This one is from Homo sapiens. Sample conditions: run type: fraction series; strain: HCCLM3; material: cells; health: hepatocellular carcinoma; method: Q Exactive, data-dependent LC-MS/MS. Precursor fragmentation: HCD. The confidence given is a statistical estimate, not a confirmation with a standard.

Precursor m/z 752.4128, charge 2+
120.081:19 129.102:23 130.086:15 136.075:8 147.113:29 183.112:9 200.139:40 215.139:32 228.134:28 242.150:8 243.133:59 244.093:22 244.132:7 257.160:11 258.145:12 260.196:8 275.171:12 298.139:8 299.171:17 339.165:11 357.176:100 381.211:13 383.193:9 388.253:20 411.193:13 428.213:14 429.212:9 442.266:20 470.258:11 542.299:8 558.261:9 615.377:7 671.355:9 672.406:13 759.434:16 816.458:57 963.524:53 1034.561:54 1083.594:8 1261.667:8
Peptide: IENIAFGSGGGLLQK, very strong
Elemental formula: C67H110N18O21 | From protein: Nicotinamide phosphoribosyltransferase (NAMPT, P43490) | Measured neutral mass: 1502.811 Da | Residues whose order the peaks leave open: I1-E2, G10-L12
Identified fragments:
357.176: b3
243.133: b2
816.458: y9
1034.561: y11
963.524: y10
200.139: internal NI-CO
215.139: a2
147.113: y1
228.134: internal NI
129.102: y1-H2O
244.093: internal EN
442.266: a4
388.253: y3
120.081: imm. F
299.171: internal NIA
759.434: y8
130.086: y1-NH3
428.213: internal ENIA
672.406: y7
258.145: y2-NH3
275.171: y2
257.160: y2-H2O
339.165: b3-H2O
470.258: b4
242.150: internal LQ
615.377: y6